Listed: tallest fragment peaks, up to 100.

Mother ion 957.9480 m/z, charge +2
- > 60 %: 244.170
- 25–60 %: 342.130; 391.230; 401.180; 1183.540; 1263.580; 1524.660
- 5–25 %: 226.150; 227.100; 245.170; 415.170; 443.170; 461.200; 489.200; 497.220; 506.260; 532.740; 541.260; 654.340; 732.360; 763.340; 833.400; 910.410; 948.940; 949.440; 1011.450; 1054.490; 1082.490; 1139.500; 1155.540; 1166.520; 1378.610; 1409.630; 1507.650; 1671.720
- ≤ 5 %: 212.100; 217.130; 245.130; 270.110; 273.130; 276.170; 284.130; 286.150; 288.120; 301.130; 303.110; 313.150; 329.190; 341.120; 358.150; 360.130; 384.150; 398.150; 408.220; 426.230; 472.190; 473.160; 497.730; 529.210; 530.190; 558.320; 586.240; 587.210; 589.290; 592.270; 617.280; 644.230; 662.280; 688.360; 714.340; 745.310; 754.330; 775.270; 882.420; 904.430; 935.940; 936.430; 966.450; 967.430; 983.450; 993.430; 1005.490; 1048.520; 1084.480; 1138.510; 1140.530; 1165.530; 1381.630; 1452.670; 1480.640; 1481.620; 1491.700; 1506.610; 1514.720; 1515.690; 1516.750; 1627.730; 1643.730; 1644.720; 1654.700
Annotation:
244.170 → y2
245.130 → int(FP)
286.150 → b2
342.130 → int(PED)
384.150 → b3-NH3
391.230 → y3
401.180 → b3
489.200 → int(PEDF)
497.220 → b5-H2O
506.260 → y4
532.740 → b10-H2O++
592.270 → b11++
662.280 → b6
714.340 → y6-H2O
732.360 → y6
754.330 → b14-NH3++
763.340 → b7
833.400 → y7
904.430 → y8
910.410 → b8
948.940 → precursor-H2O++
949.440 → precursor-NH3++
993.430 → b9-H2O
1005.490 → y9
1011.450 → b9
1054.490 → a10
1082.490 → b10
1155.540 → a11
1165.530 → b11-H2O
1166.520 → b11-NH3
1183.540 → b11
1263.580 → b12-NH3
1381.630 → a13
1409.630 → b13
1507.650 → b14-NH3
1514.720 → y14
1524.660 → b14
1643.730 → a15
1644.720 → a15 isotope
1654.700 → b15-NH3
1671.720 → b15
Rank 1: REDGGFTFTATPEDFPK (99%)
Modified residues: none
Share of listed intensity explained: 69%
Bond coverage: 11 of 16
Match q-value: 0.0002
Taxon: Rattus norvegicus
Precursor neutral mass: 1913.881 Da

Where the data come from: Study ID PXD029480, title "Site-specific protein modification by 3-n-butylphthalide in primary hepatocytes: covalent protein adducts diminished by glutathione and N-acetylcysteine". The analysed material came from Rattus norvegicus. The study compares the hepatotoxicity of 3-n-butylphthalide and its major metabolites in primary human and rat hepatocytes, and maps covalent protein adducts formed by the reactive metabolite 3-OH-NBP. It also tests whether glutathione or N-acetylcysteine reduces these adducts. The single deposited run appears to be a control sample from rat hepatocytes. Protein cleavage by trypsin. Source instrument: Q Exactive HF-X.